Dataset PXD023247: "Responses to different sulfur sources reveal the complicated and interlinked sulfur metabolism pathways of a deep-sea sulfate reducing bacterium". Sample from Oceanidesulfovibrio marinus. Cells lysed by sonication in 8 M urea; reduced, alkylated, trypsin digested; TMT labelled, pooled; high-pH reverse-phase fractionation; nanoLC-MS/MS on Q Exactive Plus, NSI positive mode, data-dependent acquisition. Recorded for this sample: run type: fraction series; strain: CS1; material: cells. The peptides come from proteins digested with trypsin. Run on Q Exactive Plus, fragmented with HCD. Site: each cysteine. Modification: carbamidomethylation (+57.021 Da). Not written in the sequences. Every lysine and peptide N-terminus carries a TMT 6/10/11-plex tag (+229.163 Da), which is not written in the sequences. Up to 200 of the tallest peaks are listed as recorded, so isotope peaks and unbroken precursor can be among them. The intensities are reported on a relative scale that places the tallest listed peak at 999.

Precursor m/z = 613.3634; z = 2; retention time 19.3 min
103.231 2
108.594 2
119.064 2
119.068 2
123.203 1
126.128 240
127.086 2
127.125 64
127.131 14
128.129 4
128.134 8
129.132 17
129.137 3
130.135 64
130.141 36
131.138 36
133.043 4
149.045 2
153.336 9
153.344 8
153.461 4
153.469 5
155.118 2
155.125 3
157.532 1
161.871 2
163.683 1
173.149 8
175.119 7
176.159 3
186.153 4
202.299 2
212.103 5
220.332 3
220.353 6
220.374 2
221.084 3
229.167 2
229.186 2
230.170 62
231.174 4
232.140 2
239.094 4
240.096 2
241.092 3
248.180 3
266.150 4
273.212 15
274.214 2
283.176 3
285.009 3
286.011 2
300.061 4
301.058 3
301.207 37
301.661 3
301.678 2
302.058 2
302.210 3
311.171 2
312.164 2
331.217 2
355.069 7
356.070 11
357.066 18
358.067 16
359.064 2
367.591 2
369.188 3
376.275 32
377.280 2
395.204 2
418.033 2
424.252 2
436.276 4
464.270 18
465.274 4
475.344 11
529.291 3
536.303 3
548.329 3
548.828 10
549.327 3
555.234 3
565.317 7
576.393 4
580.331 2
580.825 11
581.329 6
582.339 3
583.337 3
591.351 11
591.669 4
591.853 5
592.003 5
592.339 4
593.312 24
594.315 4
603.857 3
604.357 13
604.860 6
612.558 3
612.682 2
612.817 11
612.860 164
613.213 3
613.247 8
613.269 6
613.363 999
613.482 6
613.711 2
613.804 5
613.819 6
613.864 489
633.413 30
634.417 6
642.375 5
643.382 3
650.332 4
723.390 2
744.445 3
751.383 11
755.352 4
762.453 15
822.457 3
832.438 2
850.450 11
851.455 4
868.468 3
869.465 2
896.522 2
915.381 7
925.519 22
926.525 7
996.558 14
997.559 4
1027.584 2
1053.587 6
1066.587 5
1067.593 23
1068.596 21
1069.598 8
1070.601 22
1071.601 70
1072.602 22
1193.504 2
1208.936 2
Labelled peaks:
126.128 reporter
127.125 reporter
127.131 reporter
128.129 reporter
128.134 reporter
129.132 reporter
129.137 reporter
130.135 reporter
130.141 reporter
131.138 reporter
230.170 intact tag
231.174 intact tag M+1
273.212 a1
274.214 a1 M+1
301.207 b1
376.275 y1
377.280 y1 M+1
436.276 a2
464.270 b2
465.274 b2 M+1
475.344 y2
565.317 a3
576.393 y3
593.312 b3
594.315 b3 M+1
604.357 parent-H2O++
604.860 parent-H2O++ M+1
613.363 parent++
633.413 y4
634.417 y4 M+1
650.332 b4
723.390 a5
744.445 y5-H2O
751.383 b5
762.453 y5
822.457 a6
832.438 b6-H2O
850.450 b6
851.455 b6 M+1
925.519 y6
926.525 y6 M+1
Assignment: AYEGTVK
Probability: 99%
Modifications: only the fixed ones
Intensity explained: 60%
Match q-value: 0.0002
Protein match: Cold-shock protein (DQK91_08960, A0A6P1ZIP8)
Organism: Oceanidesulfovibrio marinus
Order taken from the database: none